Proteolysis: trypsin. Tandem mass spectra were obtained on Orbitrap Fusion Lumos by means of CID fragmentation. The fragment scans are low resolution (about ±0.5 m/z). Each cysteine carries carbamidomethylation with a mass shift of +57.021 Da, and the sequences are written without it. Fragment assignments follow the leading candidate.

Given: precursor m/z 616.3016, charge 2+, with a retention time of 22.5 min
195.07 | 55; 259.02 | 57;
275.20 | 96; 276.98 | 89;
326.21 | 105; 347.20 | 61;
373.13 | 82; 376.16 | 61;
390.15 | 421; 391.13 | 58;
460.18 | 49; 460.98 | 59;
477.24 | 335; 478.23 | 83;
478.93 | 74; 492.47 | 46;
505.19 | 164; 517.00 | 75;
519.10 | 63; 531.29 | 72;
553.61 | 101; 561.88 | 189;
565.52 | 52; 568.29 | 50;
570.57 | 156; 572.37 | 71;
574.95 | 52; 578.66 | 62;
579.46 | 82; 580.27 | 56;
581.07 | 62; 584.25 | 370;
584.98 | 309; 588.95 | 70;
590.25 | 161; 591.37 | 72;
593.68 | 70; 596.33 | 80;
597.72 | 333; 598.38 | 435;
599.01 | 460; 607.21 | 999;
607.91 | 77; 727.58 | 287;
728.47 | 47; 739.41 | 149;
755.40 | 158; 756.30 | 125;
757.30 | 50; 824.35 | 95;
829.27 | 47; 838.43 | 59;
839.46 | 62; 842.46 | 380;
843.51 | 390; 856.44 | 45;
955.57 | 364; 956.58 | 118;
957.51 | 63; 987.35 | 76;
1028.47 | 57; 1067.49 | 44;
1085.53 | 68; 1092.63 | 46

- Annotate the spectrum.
  259.02 (b2-H2O) | 275.20 (y3) | 276.98 (b2) | 373.13 (b3-NH3) | 376.16 (y4) | 390.15 (b3) | 391.13 (b3 13C) | 460.18 (y5-NH3) | 477.24 (y5) | 478.23 (y5 13C) | 505.19 (b4) | 596.33 (y6-H2O) | 607.21 (prec-H2O++) | 727.58 (y7) | 728.47 (y7 13C) | 755.40 (b6) | 824.35 (y8-H2O) | 838.43 (b7-H2O) | 842.46 (y8) | 856.44 (b7) | 955.57 (y9) | 956.58 (y9 13C) | 1028.47 (b9) | 1085.53 (b10)

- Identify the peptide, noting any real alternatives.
  * M[Oxidation]EIDIHTTAGK (very high, 99%)

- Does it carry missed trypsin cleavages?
  The peptide contains none.

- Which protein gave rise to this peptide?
  Methylmalonyl-CoA carboxyltransferase (L860_02250, A0A9X5LUY7), residues 1 to 11 (other genes whose proteins hold it: 1).

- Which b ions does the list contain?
  b2, b3, b4, b6, b7, b9 and b10.